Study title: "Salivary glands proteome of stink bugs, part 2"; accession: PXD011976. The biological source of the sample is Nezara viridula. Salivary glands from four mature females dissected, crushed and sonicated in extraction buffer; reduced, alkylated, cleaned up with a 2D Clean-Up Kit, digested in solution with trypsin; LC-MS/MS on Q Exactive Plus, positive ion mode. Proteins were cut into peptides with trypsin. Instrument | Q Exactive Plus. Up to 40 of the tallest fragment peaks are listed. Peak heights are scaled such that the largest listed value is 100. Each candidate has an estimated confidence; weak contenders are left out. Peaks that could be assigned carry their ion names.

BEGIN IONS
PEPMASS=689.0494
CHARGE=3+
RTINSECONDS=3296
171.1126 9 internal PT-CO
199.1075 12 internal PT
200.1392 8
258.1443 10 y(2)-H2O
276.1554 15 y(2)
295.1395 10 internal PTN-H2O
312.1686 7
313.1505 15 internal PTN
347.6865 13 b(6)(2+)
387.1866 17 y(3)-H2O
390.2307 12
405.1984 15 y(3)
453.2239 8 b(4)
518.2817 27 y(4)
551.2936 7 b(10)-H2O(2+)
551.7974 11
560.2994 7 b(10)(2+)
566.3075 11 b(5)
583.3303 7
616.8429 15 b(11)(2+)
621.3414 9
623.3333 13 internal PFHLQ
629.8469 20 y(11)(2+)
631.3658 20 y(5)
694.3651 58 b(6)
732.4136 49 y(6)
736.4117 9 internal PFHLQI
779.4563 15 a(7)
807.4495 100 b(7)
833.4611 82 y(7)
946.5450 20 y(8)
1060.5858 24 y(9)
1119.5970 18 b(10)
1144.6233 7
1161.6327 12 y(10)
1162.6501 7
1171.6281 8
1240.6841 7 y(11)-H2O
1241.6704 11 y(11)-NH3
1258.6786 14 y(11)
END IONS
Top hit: APFHLQIPTNLTTLIEEK
Confidence in the match: high, 99%
Intensity explained: 90%
Protein: Isoleucine--tRNA ligase, cytoplasmic (NEZAVI_LOCUS10695, A0A9P0HGT8)
Taxon: Nezara viridula
Residues the ladder does not order: A1-H4, E17-K18